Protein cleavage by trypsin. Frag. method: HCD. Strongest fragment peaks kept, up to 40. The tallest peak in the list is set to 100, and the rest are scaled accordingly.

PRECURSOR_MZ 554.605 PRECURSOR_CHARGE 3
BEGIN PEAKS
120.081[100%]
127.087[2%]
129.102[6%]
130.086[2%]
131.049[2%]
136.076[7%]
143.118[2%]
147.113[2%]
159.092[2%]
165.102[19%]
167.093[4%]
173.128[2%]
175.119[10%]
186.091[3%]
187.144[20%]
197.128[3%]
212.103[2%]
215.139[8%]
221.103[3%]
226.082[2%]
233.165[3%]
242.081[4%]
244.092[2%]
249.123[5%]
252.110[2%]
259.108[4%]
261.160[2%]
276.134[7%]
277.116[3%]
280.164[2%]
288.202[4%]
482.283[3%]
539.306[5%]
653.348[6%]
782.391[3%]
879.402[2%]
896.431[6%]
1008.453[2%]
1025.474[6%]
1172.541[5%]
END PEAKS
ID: FQTLFENENGH(cam)IR
Reliability: 90%
Next best: none found
Theoretical neutral mass: 1660.7958 Da | Intensity explained: 77% | Cleavages seen: 10 of 12 | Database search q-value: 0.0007 | Precursor neutral mass: 1660.793 Da | Order not fixed by the main ion series: F1-Q2, T3-L4
Peak assignments:
| m/z | ion |
|---|---|
| 120.081 | Imm-F |
| 175.119 | y1 |
| 187.144 | int(TL-CO) |
| 197.128 | int(TL-H2O) |
| 215.139 | int(TL) |
| 226.082 | int(EN-H2O) |
| 233.165 | int(LF-CO) |
| 244.092 | int(EN) |
| 249.123 | int(FE-CO) |
| 252.110 | int(GH(cam)) |
| 259.108 | b2-NH3 |
| 261.160 | int(LF) |
| 276.134 | b2 |
| 277.116 | int(FE) |
| 288.202 | y2 |
| 482.283 | y3 |
| 539.306 | y4 |
| 653.348 | y5 |
| 782.391 | y6 |
| 879.402 | y7-NH3 |
| 896.431 | y7 |
| 1008.453 | y8-NH3 |
| 1025.474 | y8 |
| 1172.541 | y9 |